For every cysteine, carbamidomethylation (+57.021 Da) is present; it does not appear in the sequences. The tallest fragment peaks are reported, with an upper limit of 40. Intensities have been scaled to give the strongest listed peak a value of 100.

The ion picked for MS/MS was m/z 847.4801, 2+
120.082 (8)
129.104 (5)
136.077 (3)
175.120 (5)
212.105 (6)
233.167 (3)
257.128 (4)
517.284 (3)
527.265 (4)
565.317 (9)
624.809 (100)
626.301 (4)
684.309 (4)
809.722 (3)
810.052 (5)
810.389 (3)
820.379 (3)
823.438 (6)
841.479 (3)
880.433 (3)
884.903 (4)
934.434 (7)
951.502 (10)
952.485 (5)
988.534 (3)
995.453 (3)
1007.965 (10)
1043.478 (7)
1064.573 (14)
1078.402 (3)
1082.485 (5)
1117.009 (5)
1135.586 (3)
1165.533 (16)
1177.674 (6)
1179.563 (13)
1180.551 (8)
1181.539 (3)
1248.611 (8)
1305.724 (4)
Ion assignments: 175.120: y1 +R, 823.438: y7, 951.502: y8 +Q, 1064.573: y9 +I, 1177.674: y10 +L, 1305.724: y11 +Q, 517.284: b4, 233.167: a2, 120.082: imm. F
Best match: LFQQLIQSSFVVER
Reliability: 90%
Mods: none
Monoisotopic mass: 1692.9199 Da
Intensity explained: 18%
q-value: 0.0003
Organism: Homo sapiens
Neutral mass: 1692.946 Da
Termini: one end was not made by the enzyme
Order taken from the database: L1-Q3, S8-E13

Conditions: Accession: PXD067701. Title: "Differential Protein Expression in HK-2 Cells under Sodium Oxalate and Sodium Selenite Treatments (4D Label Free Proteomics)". Organism(s): Homo sapiens. Human proximal tubular HK-2 cells were exposed to sodium oxalate (with sodium selenite also studied) to investigate oxalate-induced injury and ferroptosis by label-free proteomics. These runs hold untreated HK-2 cells and sodium oxalate-treated cells, three replicates each. Sample details: strain: HK-2; material: cells. The proteins underwent trypsin digestion. Fragment spectra were generated by HCD and measured on Q Exactive.